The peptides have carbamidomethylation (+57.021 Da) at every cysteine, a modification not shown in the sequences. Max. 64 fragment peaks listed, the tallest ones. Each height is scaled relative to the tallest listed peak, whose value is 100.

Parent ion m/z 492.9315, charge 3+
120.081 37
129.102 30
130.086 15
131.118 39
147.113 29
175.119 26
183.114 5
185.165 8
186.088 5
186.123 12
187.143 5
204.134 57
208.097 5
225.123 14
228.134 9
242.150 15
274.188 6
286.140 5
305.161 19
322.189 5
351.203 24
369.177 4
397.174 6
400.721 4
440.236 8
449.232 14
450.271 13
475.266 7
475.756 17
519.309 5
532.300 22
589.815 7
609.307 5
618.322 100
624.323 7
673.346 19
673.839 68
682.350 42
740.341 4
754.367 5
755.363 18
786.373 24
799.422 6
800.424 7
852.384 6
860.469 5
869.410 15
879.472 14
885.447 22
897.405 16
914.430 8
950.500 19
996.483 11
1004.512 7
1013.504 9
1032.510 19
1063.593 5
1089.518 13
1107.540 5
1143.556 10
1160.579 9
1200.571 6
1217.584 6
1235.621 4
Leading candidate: IQGDLAGRTDVFGK
Certainty: very high, 99%
Could also be: none close
Modified residues: none
Elemental formula: C64H105N19O21
Precursor error: -0.4 ppm
Bonds covered: 10 of 13
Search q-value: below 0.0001
Source protein: Junctional adhesion molecule C (Jam3, Q9D8B7)
Residues: 84-97
Species: Mus musculus
Observed mass: 1475.773 Da
Explained peaks:
120.08,imm. F
129.10,y1-H2O
130.09,y1-NH3
147.11,y1
186.09,int QG
186.12,y2-H2O
204.13,y2
225.12,b2-NH3
242.15,b2
286.14,int GDL
351.20,y3
397.17,b4-NH3
440.24,y8++
450.27,y4
475.76,y9++
532.30,y10++
589.82,y11++
609.31,y12-H2O++
618.32,y12++
673.35,y13-H2O++
673.84,y13-NH3++
682.35,y13++
879.47,y8
950.50,y9
1063.59,y10
1235.62,y12

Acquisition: Species in the dataset: Homo sapiens and Mus musculus. Sample details: strain: C57BL/6; material: cerebellum; genotype: Sacs knockout; extract: whole tissue lysate (8 M urea); method: Orbitrap Exploris 480. The peptides result from digestion with trypsin. Dissociation method: HCD.